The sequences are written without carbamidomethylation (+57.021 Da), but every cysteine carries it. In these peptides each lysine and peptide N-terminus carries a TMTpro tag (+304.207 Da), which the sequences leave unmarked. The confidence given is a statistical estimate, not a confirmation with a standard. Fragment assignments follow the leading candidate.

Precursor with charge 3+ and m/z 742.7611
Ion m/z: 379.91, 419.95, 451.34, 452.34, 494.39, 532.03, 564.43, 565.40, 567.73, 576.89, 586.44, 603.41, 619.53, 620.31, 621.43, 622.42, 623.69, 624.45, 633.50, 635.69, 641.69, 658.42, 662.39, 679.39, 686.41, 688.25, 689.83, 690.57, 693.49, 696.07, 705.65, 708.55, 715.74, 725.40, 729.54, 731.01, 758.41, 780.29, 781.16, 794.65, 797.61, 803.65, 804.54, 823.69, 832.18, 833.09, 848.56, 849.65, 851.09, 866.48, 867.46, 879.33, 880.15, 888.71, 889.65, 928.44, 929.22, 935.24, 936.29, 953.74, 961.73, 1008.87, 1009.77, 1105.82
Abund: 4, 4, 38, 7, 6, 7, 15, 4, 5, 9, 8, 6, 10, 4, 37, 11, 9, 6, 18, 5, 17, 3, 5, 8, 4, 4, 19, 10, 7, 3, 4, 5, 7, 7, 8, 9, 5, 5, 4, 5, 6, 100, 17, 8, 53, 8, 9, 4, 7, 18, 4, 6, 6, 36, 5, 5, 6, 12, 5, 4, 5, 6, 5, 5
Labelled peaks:
* 451.34 = y1
* 564.43 = y2
* 621.43 = y3
* 848.56 = y5
* 961.73 = y6
* 576.89 = b8++
* 633.50 = b9++
* 689.83 = b10++
* 803.65 = b12++
* 832.18 = b13++
* 888.71 = b14++
* 452.34 = y1 M+1
* 565.40 = y2 M+1
* 622.42 = y3 M+1
* 849.65 = y5 M+1
Sequences that fit:
* SAEQM[+15.9949]IGDIINLGLK (90%)
Modified residues: oxidation on M5
Chemical formula: C85[13C]14H170N20[15N]4O30S
Monoisotopic mass: 2225.2587 Da
Cleavages seen: 6 of 14
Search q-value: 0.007
Protein match: Synemin (SYNM, O15061)
Order taken from the database: S1-D8, N11-L12

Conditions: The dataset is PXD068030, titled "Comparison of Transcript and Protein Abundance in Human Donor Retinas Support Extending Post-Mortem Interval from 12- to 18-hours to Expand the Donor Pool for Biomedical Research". The sample material stems from Homo sapiens. Recorded for this sample: material: retina (macular punch inferior to fovea); mixed in multiplex: post-mortem interval 12 h and 18 h, 7 donors; fraction: high pH fraction 30% acetonitrile. Enzyme used for proteolysis: trypsin. Peptides were fragmented with CID and the spectra were recorded on Orbitrap Eclipse. MS2 resolution: low (0.5 m/z tolerance).